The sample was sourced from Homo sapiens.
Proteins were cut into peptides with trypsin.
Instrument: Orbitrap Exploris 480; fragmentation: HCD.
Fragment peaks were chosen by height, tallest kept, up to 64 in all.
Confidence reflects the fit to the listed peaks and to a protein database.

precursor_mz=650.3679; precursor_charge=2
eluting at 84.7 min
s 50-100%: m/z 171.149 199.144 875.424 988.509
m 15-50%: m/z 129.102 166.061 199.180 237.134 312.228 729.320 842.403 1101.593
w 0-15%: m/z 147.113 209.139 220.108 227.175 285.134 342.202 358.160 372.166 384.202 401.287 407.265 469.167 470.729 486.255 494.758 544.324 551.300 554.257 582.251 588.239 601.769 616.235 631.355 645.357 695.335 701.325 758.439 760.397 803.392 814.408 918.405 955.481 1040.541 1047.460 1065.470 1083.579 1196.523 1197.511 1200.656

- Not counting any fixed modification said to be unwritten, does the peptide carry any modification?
  No modification to report.

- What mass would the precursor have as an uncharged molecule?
  1298.721 Da, found by subtracting 1.00728 from the m/z and multiplying the difference by 2.

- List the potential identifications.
  VVIIDESHFLK, 99%

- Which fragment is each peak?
  147.113 y1, 407.265 y3, 544.324 y4, 631.355 y5, 760.397 y6, 875.424 y7, 988.509 y8, 494.758 y8²⁺, 1101.593 y9, 551.300 y9²⁺, 1200.656 y10, 199.144 b2, 312.228 b3, 1040.541 b9, 129.102 y1-H2O, 1083.579 y9-H2O, 171.149 a2, 199.180 internal II-CO, 227.175 internal II, 285.134 internal HF, 342.202 internal IID, 358.160 internal IDE, 372.166 internal SHF, 469.167 internal DESH

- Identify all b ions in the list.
  b2, b3 and b9.

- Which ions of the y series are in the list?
  y1, y3, y4, y5, y6, y7, y8, y9 and y10.

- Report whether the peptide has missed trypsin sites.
  None were missed.